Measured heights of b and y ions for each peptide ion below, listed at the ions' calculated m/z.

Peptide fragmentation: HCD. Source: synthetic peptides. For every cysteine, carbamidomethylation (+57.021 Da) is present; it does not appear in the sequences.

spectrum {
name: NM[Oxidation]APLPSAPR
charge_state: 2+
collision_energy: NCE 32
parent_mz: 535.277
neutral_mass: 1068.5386
#1 262.086 61 "b(2)"
#2 264.150 4 "y(5)++"
#3 272.172 4 "y(2)"
#4 333.123 18 "b(3)"
#5 343.209 1 "y(3)"
#6 369.219 4 "y(7)++"
#7 404.737 1 "y(8)++"
#8 430.241 2 "y(4)"
#9 527.294 33 "y(5)"
#10 640.378 4 "y(6)"
#11 737.430 100 "y(7)"
#12 808.468 38 "y(8)"
}

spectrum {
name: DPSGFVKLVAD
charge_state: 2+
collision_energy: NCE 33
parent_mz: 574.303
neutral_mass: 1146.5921
#1 134.045 59 "y(1)"
#2 205.082 100 "y(2)"
#3 213.087 73 "b(2)"
#4 300.119 44 "b(3)"
#5 357.140 16 "b(4)"
#6 366.190 4 "b(7)++"
#7 417.234 4 "y(4)"
#8 422.732 16 "b(8)++"
#9 472.266 4 "b(9)++"
#10 504.209 38 "b(5)"
#11 507.785 4 "b(10)++"
#12 516.790 28 "y(10)++"
#13 545.329 63 "y(5)"
#14 603.277 40 "b(6)"
#15 644.398 52 "y(6)"
#16 791.466 12 "y(7)"
#17 844.456 52 "b(8)"
#18 848.488 25 "y(8)"
#19 935.520 32 "y(9)"
#20 943.525 27 "b(9)"
#21 1014.562 4 "b(10)"
}

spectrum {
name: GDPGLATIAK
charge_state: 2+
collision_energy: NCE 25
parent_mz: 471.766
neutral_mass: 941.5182
#1 173.056 4 "b(2)"
#2 385.742 100 "y(8)++"
#3 440.214 1 "b(5)"
#4 503.319 3 "y(5)"
#5 616.403 1 "y(6)"
#6 673.424 4 "y(7)"
#7 770.477 5 "y(8)"
}

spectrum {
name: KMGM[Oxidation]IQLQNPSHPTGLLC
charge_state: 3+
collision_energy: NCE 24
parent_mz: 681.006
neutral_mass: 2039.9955
#1 179.048 100 "y(1)"
#2 292.133 31 "y(2)"
#3 353.175 7 "b(6)++"
#4 409.717 6 "b(7)++"
#5 462.238 1 "y(4)"
#6 464.200 2 "b(4)"
#7 473.746 6 "b(8)++"
#8 491.245 5 "y(9)++"
#9 530.768 9 "b(9)++"
#10 548.266 3 "y(10)++"
#11 577.284 6 "b(5)"
#12 612.296 3 "y(11)++"
#13 660.339 4 "y(6)"
#14 691.339 4 "b(12)++"
#15 705.342 15 "b(6)"
#16 790.390 4 "b(14)++"
#17 797.397 2 "y(7)"
#18 818.426 8 "b(7)"
#19 818.900 8 "b(15)++"
#20 875.442 56 "b(16)++"
#21 884.429 2 "y(8)"
#22 931.984 96 "b(17)++"
#23 946.485 4 "b(8)"
#24 981.482 21 "y(9)"
#25 1060.528 5 "b(9)"
#26 1095.525 12 "y(10)"
#27 1223.584 2 "y(11)"
#28 1381.672 2 "b(12)"
}

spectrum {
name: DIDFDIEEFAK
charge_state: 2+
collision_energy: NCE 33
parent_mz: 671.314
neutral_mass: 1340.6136
#1 147.113 48 "y(1)"
#2 218.150 13 "y(2)"
#3 229.118 84 "b(2)"
#4 344.145 69 "b(3)"
#5 365.218 43 "y(3)"
#6 491.214 13 "b(4)"
#7 494.261 30 "y(4)"
#8 623.304 37 "y(5)"
#9 736.388 42 "y(6)"
#10 851.415 70 "y(7)"
#11 998.483 47 "y(8)"
#12 1113.510 100 "y(9)"
}

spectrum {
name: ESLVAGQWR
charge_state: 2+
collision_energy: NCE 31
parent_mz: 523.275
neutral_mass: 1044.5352
#1 175.119 5 "y(1)"
#2 217.082 9 "b(2)"
#3 330.166 10 "b(3)"
#4 358.696 2 "y(6)++"
#5 361.198 4 "y(2)"
#6 429.234 2 "b(4)"
#7 489.257 2 "y(3)"
#8 546.278 45 "y(4)"
#9 617.315 100 "y(5)"
#10 716.384 37 "y(6)"
#11 829.468 9 "y(7)"
#12 916.500 2 "y(8)"
}

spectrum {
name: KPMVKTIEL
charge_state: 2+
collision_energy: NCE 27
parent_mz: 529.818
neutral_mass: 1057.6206
#1 132.102 17 "y(1)"
#2 226.155 19 "b(2)"
#3 261.145 18 "y(2)"
#4 357.195 8 "b(3)"
#5 374.229 4 "y(3)"
#6 399.749 7 "b(7)++"
#7 456.264 48 "b(4)"
#8 464.270 41 "b(8)++"
#9 465.770 66 "y(8)++"
#10 584.359 10 "b(5)"
#11 603.371 20 "y(5)"
#12 685.407 7 "b(6)"
#13 702.440 16 "y(6)"
#14 798.491 37 "b(7)"
#15 833.480 25 "y(7)"
#16 927.533 11 "b(8)"
#17 930.533 100 "y(8)"
}

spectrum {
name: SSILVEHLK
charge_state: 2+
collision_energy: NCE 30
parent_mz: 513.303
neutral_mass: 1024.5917
#1 147.113 6 "y(1)"
#2 175.071 16 "b(2)"
#3 260.197 6 "y(2)"
#4 288.155 22 "b(3)"
#5 369.729 7 "y(6)++"
#6 397.256 15 "y(3)"
#7 401.239 8 "b(4)"
#8 426.271 16 "y(7)++"
#9 469.787 5 "y(8)++"
#10 500.308 1 "b(5)"
#11 526.298 24 "y(4)"
#12 625.367 71 "y(5)"
#13 738.451 100 "y(6)"
#14 766.409 2 "b(7)"
#15 851.535 22 "y(7)"
#16 879.493 2 "b(8)"
#17 938.567 3 "y(8)"
}

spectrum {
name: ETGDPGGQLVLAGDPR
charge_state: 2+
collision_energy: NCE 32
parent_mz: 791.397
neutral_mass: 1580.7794
#1 175.119 3 "y(1)"
#2 231.098 2 "b(2)"
#3 272.172 100 "y(2)"
#4 403.146 2 "b(4)"
#5 444.220 3 "y(4)"
#6 515.257 6 "y(5)"
#7 590.328 7 "y(12)++"
#8 614.242 1 "b(7)"
#9 628.341 11 "y(6)"
#10 727.410 7 "y(7)"
#11 742.300 2 "b(8)"
#12 840.494 6 "y(8)"
#13 855.384 2 "b(9)"
#14 954.453 2 "b(10)"
#15 968.552 2 "y(9)"
#16 1025.574 3 "y(10)"
#17 1082.595 3 "y(11)"
#18 1179.648 12 "y(12)"
}